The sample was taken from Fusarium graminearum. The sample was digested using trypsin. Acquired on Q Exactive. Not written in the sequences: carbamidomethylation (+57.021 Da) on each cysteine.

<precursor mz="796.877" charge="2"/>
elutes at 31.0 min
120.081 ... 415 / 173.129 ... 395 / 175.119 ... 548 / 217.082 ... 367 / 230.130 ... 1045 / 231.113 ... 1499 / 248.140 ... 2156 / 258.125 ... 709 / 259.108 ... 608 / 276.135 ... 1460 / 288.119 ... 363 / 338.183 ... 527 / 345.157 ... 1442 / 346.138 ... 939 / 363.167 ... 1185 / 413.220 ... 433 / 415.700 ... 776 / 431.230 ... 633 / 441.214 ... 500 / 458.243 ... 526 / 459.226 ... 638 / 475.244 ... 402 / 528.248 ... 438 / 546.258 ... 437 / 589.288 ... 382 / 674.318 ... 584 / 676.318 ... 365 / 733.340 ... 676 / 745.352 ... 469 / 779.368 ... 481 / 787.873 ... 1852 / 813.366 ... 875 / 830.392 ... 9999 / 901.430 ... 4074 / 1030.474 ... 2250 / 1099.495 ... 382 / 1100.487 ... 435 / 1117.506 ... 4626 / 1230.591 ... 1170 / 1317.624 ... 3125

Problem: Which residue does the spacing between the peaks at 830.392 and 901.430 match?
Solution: The peaks are 71.038 apart, matching alanine (A) with residue mass 71.037.

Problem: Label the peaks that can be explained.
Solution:
175.119,y1
338.183,y2
475.244,y3
589.288,y4
676.318,y5
733.340,y6
830.392,y7
415.700,y7++
901.430,y8
1030.474,y9
1117.506,y10
1230.591,y11
1317.624,y12
276.135,b2
363.167,b3
813.366,y7-NH3
1099.495,y10-H2O
258.125,b2-H2O
259.108,b2-NH3
345.157,b3-H2O
346.138,b3-NH3
458.243,b4-H2O
459.226,b4-NH3
546.258,b5-NH3
674.318,b6-H2O
745.352,b7-H2O
248.140,a2
787.873,p-H2O++
217.082,internal SE
288.119,internal SEA
120.081,imm. F

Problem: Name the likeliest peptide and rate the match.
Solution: QFSLSEAPGSNHYR
Confidence in the match: 0.99